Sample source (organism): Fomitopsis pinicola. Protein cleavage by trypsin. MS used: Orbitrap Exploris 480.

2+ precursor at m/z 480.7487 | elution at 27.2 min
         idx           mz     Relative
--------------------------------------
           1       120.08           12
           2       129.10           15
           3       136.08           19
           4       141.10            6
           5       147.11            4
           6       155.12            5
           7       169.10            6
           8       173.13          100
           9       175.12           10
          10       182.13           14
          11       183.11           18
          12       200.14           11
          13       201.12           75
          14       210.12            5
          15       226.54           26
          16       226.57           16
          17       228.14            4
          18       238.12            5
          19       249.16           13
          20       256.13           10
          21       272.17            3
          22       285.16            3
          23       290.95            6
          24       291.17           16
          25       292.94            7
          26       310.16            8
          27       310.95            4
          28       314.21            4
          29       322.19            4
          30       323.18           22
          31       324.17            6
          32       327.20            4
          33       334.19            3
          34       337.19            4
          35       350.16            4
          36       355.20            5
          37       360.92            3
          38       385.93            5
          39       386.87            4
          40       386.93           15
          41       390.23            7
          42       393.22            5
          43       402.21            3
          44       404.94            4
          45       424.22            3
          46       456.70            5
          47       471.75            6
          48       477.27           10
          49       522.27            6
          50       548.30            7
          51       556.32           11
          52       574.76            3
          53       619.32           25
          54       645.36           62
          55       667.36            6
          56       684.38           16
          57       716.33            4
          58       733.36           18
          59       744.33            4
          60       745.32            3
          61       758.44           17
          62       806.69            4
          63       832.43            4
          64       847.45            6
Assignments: 175.12 is y1 | 322.19 is y2 | 393.22 is y3 | 522.27 is y4 | 619.32 is y5 | 310.16 is y5^2 | 733.36 is y6 | 832.43 is y7 | 228.14 is b2 | 716.33 is y6-NH3 | 210.12 is b2-H2O | 324.17 is b3-H2O | 200.14 is a2 | 471.75 is prec-H2O^2 | 120.08 is Imm-F
Candidates:
- QVNPEAFR - 99%
Modifications: none | Error: +0.4 ppm | Share of listed intensity explained: 17% | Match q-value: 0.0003 | Order not shown by the fragments: none
Probable co-eluting peptide: TVIPASVSGK, charge 2, m/z 479.78; its peaks: 147.11 is y1 | 201.12 is b2 | 291.17 is y3 | 314.21 is b3 | 390.23 is y4 | 477.27 is y5 | 548.30 is y6 | 645.36 is y7 | 758.44 is y8